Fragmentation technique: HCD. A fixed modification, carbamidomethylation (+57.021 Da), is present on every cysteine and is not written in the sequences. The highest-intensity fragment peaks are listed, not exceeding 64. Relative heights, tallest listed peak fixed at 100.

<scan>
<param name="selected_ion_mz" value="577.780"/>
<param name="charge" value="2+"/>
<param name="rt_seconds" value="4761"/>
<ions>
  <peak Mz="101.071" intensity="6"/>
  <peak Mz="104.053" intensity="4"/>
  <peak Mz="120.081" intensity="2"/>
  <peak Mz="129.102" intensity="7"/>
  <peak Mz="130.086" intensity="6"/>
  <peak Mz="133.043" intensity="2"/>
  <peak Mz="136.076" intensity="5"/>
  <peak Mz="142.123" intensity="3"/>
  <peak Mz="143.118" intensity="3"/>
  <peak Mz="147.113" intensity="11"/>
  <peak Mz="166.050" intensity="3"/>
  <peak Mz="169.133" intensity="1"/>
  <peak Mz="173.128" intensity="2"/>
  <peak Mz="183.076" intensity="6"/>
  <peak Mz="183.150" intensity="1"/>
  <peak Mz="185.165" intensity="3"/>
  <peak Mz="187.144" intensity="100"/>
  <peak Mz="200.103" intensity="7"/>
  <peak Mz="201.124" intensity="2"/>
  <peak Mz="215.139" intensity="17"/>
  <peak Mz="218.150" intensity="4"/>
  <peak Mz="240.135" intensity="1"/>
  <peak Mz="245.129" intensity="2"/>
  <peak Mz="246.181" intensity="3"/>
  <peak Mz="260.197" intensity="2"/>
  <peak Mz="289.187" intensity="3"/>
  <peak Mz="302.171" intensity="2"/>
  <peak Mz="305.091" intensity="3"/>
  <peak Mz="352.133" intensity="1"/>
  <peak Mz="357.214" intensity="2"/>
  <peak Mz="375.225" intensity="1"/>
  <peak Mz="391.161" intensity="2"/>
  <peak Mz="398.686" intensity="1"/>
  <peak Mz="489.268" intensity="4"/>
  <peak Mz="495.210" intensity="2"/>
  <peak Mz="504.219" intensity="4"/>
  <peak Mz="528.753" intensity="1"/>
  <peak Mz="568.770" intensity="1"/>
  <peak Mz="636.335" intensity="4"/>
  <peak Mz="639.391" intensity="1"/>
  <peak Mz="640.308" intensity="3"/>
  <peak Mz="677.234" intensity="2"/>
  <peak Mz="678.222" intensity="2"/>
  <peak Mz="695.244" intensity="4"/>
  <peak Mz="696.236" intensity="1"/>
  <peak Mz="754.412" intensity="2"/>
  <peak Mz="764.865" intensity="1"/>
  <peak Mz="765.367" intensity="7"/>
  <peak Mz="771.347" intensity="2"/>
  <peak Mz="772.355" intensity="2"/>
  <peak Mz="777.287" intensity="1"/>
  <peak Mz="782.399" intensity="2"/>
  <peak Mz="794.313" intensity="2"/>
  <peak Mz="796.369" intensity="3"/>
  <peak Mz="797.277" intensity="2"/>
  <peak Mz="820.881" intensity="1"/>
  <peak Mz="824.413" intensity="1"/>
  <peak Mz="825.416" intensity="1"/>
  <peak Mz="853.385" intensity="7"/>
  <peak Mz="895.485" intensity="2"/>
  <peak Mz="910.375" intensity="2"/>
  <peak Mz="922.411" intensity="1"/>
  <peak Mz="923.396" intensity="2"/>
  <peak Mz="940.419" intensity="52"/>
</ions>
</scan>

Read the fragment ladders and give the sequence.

Precursor: m/z 577.780; charge: 2+; neutral mass: 1153.545 Da.

The y-ion series, read from the C-terminus, with a start of 19.018 (water plus a proton):
y1 147.113: +128.095 = K
y2 246.181: +99.068 = V
y3 375.225: +129.044 = E
y4 489.268: +114.043 = N
y5 636.335: +147.067 = F
y6 796.369: +160.034 = C(+57.02)
y7 853.385: +57.016 = G
y8 940.419: +87.034 = S
Beyond the last y ion, up to the whole peptide (MH+): 214.13 = a gap that fits L/I + T (order open)

b series, read from the N-terminus, starting from a proton (1.007):
b2 215.139: +214.132 = a gap that fits L/I + T (order open)
b3 302.171: +87.032 = S

Partial sequence: {214.132}SGCFNEVK.

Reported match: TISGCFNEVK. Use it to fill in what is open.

- TI: calculated 214.132, observed 214.132
Calculated mass 1153.544 Da; observed 1153.545 Da.

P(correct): 99%
Fragment ions:
187.144,a2
940.419,y8
215.139,b2
147.113,y1
129.102,y1-H2O
853.385,y7
130.086,y1-NH3
636.335,y5
489.268,y4
305.091,internal SGC
246.181,y2
796.369,y6
120.081,Imm-F
923.396,y8-NH3
133.043,Imm-C(cam)
173.128,internal IS-CO
302.171,b3
357.214,y3-H2O
391.161,internal FNE
201.124,internal IS
398.686,y6(2+)
568.770,p-H2O(2+)
375.225,y3
922.411,y8-H2O